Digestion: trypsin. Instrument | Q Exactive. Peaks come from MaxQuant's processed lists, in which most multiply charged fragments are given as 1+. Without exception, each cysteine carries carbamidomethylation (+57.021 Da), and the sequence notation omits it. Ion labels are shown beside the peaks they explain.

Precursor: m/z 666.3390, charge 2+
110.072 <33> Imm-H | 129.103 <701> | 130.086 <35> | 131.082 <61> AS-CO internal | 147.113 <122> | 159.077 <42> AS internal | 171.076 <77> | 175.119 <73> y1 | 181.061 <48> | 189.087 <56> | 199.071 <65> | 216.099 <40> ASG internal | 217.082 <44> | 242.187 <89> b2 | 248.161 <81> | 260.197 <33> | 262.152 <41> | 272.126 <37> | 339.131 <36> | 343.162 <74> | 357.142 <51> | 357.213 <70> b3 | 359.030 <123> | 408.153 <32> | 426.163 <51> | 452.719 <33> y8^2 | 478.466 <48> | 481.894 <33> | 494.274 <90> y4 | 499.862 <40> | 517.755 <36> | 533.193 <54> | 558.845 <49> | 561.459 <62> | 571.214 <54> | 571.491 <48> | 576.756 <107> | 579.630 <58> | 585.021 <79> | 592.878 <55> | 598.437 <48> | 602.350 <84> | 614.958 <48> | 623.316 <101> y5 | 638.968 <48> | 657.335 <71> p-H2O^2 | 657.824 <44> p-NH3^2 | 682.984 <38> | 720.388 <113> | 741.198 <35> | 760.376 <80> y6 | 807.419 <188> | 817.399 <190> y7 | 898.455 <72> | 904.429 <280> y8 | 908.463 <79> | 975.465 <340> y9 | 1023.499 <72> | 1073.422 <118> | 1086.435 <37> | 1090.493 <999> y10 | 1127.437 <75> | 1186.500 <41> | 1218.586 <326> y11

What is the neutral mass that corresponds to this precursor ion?
The expression (m/z − 1.00728) × 2 evaluates to 1330.663 Da.

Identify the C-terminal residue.
R (arginine).

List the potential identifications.
LKDASGHEFATR
Posterior probability: 0.99

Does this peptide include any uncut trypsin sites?
The sequence shows 1: after K2.

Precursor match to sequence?
m/z (calc) = 666.3388; error = +0.4 ppm.

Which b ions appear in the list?
b2 and b3.

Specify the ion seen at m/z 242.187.
The ion b2 accounts for m/z 242.187: the first 2 residues (LK), charge 1+.